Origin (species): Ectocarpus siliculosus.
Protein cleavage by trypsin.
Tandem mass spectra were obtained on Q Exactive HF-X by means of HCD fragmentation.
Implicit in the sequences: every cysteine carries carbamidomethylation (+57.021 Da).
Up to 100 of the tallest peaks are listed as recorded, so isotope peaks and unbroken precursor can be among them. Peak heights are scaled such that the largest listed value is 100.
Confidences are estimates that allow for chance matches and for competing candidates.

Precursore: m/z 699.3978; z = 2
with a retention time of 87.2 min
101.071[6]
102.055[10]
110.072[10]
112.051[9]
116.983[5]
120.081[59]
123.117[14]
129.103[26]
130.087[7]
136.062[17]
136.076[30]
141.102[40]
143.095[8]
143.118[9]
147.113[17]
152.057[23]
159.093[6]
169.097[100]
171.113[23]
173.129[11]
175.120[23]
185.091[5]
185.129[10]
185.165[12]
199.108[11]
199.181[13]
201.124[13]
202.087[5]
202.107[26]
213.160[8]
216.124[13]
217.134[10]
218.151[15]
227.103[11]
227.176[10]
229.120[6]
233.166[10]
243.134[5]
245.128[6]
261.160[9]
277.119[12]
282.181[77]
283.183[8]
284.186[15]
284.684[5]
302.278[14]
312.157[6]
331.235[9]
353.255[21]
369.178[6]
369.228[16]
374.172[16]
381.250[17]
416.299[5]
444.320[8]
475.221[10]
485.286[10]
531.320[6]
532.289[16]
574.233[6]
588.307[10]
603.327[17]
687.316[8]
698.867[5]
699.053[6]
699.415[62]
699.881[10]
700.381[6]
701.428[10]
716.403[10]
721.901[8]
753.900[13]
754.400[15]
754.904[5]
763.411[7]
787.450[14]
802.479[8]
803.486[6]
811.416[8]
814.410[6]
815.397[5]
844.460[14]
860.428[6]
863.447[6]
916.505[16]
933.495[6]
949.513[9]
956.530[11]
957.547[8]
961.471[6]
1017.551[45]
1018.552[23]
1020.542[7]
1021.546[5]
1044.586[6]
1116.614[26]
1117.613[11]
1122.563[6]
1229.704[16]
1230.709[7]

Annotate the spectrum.
immonium E 102.055, y1-H2O 129.103, y1-NH3 130.087, a2 141.102, y1 147.113, b2 169.097, y2-NH3 201.124, y2 218.151, b3 282.181, b3 isotope 283.183, y3 331.235, a4 353.255, b4 381.250, y4 444.320, y7 787.450, y8 916.505, y9 1017.551, y9 isotope 1018.552, y10 1116.614, y10 isotope 1117.613, y11 1229.704, y11 isotope 1230.709

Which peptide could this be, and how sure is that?
PALVTEVEDILAK (prob. 0.99)

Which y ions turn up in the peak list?
y1, y2, y3, y4, y7, y8, y9, y10 and y11.